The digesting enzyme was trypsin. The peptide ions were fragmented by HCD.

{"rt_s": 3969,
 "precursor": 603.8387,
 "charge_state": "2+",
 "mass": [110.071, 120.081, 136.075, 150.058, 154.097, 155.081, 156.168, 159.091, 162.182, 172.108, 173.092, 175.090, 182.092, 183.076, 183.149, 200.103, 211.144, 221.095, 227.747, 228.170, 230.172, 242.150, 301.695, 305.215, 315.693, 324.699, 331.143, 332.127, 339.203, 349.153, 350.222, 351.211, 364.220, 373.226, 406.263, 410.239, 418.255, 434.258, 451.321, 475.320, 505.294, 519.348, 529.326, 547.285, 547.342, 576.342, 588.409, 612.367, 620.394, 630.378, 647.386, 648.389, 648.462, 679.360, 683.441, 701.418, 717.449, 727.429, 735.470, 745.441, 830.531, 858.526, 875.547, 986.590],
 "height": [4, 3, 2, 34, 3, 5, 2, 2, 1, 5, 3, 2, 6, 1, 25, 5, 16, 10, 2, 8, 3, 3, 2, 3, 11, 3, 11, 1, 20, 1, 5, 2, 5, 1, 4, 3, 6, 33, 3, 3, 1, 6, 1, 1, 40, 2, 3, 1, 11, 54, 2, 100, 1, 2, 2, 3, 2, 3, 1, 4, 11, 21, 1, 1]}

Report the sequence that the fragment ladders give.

Since the precursor at m/z 603.8387 has charge 2+, its neutral mass is 1205.663 Da.

From the C-terminus, the y series, with water plus one proton (19.018) as its origin:
y1 150.058: +131.040 = M
y2 221.095: +71.037 = A
y3 349.153: +128.058 = Q
End of the y ladder to MH+: 857.52 = unidentified residues

b ions, from the N-terminus, starting at a proton (1.007):
b1 434.258: +433.251 = E with the terminal +304.21
b2 547.342: +113.084 = L/I
b3 648.389: +101.047 = T
b4 745.441: +97.052 = P
b5 858.526: +113.085 = L/I
b6 986.590: +128.064 = Q
Gap between the last b ion and the whole peptide (MH+, less water): 202.07 = a gap that fits A + M, or D + S (order open)

Result: [TMTpro]-ELTPLQAM, 1205.665 Da (calculated). The steps do not tell L from I, so the letters chosen there are not shown by the ladders.

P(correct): 99%
Explained peaks: 648.39 b3+ | 630.38 b3-H2O+ | 547.34 b2+ | 150.06 y1+ | 434.26 b1+ | 183.15 internal PL-CO | 858.53 b5+ | 339.20 internal PLQ | 211.14 internal PL | 331.14 y3-H2O+ | 620.39 a3+ | 830.53 a5+ | 221.10 y2+ | 519.35 a2+ | 200.10 internal QA | 172.11 internal QA-CO | 406.26 a1+ | 745.44 b4+ | 305.22 intact tag | 727.43 b4-H2O+ | 410.24 internal PLQA | 242.15 internal LQ | 717.45 a4+ | 332.13 y3-NH3+ | 986.59 b6+ | 349.15 y3+ | 529.33 b2-H2O+